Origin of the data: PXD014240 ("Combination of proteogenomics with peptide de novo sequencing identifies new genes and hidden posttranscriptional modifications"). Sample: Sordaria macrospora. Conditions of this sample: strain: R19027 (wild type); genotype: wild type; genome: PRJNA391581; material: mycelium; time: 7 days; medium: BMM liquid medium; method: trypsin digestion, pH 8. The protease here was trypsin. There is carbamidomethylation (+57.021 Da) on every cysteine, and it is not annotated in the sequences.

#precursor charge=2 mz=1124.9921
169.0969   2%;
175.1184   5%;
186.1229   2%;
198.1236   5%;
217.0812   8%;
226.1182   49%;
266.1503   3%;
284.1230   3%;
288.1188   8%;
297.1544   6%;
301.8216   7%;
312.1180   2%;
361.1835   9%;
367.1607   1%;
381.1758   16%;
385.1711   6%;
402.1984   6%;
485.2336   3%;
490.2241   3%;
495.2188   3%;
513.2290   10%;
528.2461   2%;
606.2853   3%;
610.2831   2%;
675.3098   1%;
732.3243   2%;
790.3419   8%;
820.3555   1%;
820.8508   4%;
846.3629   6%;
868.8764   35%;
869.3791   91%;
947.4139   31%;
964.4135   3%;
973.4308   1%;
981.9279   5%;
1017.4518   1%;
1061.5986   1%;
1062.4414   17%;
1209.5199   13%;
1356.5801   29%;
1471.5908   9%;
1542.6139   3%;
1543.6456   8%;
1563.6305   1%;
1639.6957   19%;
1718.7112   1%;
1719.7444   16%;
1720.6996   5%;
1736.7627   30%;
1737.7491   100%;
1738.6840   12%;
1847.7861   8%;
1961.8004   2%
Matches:
1. TDAPQPPADFFDTNNQEGER, firm, 99%
Calculated mass: 2247.9669 Da
Precursor mass error: +1.2 ppm
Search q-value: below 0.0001
From protein: fructose-2,6-bisphosphate 2-phosphatase (SMACR_08713, A0A8S8ZIY7)
Protein positions: 58-77
Species: Sordaria macrospora
Order not shown by the fragments: T1-D2, P7-D9, N15-Q16, G18-E19
Assigned peaks: 169.10 is int AP; 175.12 is y1; 198.12 is int PQ-CO; 217.08 is b2; 226.12 is int PQ; 266.15 is int PPA; 284.12 is int DAP; 288.12 is b3; 297.15 is int APQ; 361.18 is y3; 367.16 is b4-H2O; 381.18 is int PPAD; 385.17 is b4; 485.23 is a5; 490.22 is y4; 495.22 is b5-H2O; 513.23 is b5; 528.25 is int PPADF; 606.29 is int PQPPAD; 610.28 is b6; 675.31 is int PPADFF; 732.32 is y6; 820.36 is y14++; 846.36 is y7; 868.88 is y15++; 947.41 is y8; 1062.44 is y9; 1209.52 is y10; 1356.58 is y11; 1639.70 is y14; 1847.79 is y16-NH3